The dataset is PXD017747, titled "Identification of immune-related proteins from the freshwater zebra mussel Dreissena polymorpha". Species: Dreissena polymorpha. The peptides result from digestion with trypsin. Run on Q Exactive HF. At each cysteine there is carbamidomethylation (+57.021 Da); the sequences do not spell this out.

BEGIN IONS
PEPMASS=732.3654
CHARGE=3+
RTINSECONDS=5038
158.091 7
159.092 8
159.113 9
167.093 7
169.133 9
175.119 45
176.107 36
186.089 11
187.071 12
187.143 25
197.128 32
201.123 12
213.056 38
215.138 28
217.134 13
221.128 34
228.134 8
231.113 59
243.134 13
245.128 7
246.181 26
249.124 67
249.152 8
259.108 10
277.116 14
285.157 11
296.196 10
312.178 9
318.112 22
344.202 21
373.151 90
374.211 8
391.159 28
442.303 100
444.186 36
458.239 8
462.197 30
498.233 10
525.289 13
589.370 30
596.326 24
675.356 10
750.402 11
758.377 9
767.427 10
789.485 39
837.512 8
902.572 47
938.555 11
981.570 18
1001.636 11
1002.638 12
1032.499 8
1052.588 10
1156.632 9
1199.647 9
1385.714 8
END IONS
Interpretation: FTLEGMMGEFATLK[Carbamyl]ANVHR
Estimated probability: 0.90
Theoretical neutral mass: 2194.0663 Da | Bond coverage: 10 of 18 | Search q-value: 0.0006 | Protein match: Inverted formin-2 (DPMN_113086, A0A9D4QQH9) | Location: 994-1012 | Organism: Dreissena polymorpha | Precursor neutral mass: 2194.074 Da
Labelled peaks: 158.091 y(1)-NH3; 175.119 y(1); 221.128 a(2); 231.113 b(2)-H2O; 249.124 b(2); 285.157 internal ANV; 312.178 y(2); 318.112 internal EGM; 344.202 b(3)-H2O; 525.289 y(4); 596.326 y(5); 750.402 y(6)-NH3; 767.427 y(6); 981.570 y(8); 1052.588 y(9); 1199.647 y(10); 1385.714 y(12)